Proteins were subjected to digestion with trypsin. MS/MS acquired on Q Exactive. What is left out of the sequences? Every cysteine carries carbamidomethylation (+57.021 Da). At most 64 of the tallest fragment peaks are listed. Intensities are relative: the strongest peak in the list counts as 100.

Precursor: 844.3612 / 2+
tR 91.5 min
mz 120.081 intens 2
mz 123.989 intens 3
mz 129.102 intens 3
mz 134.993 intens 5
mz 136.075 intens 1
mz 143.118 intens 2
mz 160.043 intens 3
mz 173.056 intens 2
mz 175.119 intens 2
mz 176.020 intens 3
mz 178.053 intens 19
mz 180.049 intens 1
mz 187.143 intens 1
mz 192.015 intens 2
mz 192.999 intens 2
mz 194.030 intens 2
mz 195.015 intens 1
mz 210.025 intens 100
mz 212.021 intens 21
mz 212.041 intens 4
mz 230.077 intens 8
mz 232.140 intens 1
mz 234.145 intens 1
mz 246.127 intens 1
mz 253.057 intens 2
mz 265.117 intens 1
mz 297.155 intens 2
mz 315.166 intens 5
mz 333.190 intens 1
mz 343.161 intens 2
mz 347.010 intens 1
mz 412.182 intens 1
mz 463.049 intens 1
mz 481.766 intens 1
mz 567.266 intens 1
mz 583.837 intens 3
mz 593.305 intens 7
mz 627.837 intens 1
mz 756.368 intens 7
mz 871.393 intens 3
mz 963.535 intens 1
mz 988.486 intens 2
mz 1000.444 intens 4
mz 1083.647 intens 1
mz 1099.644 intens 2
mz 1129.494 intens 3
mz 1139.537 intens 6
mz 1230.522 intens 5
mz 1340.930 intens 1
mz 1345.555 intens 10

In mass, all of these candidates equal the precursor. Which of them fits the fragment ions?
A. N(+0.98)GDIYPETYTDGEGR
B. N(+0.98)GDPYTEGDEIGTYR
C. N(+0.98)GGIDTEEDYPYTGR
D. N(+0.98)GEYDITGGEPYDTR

Choice C (N(+0.98)GGIDTEEDYPYTGR). Matched b and y fragment ions: 3 for A, 2 for B, 13 for C and 2 for D.

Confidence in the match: 98%
Fragment annotation: 175.119 = y1, 232.140 = y2, 333.190 = y3, 593.305 = y5, 756.368 = y6, 871.393 = y7, 1000.444 = y8, 1129.494 = y9, 1230.522 = y10, 1345.555 = y11, 173.056 = b2, 230.077 = b3, 343.161 = b4, 315.166 = a4, 136.075 = immonium Y